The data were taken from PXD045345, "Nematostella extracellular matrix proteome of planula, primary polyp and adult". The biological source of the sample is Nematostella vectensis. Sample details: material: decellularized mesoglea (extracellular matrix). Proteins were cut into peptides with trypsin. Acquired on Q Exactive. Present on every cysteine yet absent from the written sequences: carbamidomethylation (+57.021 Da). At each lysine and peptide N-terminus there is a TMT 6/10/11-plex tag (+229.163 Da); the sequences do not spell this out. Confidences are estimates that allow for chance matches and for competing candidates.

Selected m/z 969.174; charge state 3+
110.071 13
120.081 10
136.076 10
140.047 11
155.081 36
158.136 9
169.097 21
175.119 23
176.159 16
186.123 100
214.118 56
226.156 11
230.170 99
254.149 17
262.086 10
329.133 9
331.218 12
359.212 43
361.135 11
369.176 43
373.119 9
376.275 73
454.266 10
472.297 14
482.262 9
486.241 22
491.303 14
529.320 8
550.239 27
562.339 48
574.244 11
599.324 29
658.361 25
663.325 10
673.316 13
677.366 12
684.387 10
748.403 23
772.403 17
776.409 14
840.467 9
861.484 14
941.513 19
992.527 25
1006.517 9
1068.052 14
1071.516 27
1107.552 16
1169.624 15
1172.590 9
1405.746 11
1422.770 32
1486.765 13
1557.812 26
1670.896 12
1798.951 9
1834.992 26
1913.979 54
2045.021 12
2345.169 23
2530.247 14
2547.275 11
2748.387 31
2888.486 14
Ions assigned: 376.275 y1 +K, 491.303 y2 +D, 562.339 y3 +A, 677.366 y4 +D, 748.403 y5 +A, 861.484 y6 +I, 992.527 y7 +M, 1107.552 y8 +D, 1834.992 y12, 2547.275 y19, 359.212 b1 +E, 472.297 b2 +L, 529.320 b3 +G, 658.361 b4 +E, 772.403 b5 +N, 1071.516 b8 +PSD, 1557.812 b10 +KE, 1670.896 b11 +I, 1798.951 b12 +Q, 1913.979 b13 +D, 2045.021 b14 +M, 1172.590 b17^2+ +IAD, 2530.247 b19 +AD, 331.218 a1, 230.170 cleaved tag
ID: ELGENPSDKEIQDMIADADK
ID confidence: near certain
Elemental formula: C115[13C]12H208N27[15N]3O44S | Cleavages seen: 16 of 19 | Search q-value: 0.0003 | Source protein: EF-hand domain-containing protein (NEMVEDRAFT_v1g247005, A7SRU9) | Position in protein: 35-54 | Taxon: Nematostella vectensis | Measured neutral mass: 2904.500 Da | Order not shown by the fragments: P6-D8, K9-E10